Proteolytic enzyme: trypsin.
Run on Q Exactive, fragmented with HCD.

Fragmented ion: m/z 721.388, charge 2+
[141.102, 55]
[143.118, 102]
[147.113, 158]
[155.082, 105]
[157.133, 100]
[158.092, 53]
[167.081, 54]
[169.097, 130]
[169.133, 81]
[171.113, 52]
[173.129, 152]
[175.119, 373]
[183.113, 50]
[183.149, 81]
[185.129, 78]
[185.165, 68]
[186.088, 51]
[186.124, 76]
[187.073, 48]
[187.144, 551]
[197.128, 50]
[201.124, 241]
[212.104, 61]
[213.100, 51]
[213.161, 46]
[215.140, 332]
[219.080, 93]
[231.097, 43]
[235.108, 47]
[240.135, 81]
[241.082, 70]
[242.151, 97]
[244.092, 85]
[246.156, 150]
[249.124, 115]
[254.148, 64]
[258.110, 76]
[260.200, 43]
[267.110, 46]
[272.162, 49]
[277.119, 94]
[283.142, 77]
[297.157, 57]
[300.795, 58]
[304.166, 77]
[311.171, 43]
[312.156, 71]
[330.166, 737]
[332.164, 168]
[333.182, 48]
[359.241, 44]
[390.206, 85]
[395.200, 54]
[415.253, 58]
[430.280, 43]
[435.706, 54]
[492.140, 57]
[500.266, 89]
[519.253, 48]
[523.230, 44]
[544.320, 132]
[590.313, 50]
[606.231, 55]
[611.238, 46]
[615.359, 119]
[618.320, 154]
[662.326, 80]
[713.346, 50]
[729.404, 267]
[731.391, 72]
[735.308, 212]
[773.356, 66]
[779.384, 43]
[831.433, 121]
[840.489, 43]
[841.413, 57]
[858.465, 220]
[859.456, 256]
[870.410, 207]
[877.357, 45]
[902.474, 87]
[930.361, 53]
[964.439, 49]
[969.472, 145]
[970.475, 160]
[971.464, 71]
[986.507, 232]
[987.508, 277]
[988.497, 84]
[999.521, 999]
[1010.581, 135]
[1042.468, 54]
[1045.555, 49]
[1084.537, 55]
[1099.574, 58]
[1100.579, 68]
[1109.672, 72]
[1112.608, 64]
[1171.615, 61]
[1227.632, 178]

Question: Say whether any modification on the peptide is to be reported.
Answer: No, nothing to report.

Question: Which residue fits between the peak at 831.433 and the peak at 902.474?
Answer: Observed 71.041, residue mass 71.037, matched to alanine (A).

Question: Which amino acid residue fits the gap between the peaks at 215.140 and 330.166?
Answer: The residue matching the gap of 115.026 is aspartate (D), residue mass 115.027.

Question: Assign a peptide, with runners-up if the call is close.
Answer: TLDLPANVVEGSAR
How sure: 99%

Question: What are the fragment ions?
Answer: {"y1": 175.119, "y2": 246.156, "y4": 390.206, "y5": 519.253, "y6": 618.320, "y8": 831.433, "y9": 902.474, "y10": 999.521, "y10++": 500.266, "y11": 1112.608, "y12": 1227.632, "b2": 215.140, "b3": 330.166, "y1-NH3": 158.092, "b2-H2O": 197.128, "b3-H2O": 312.156, "a2": 187.144, "int(PAN)": 283.142}

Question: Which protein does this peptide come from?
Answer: Alpha-1-macroglobulin (A1m, Q63041), residues 946 to 959 (shared; other genes: 1).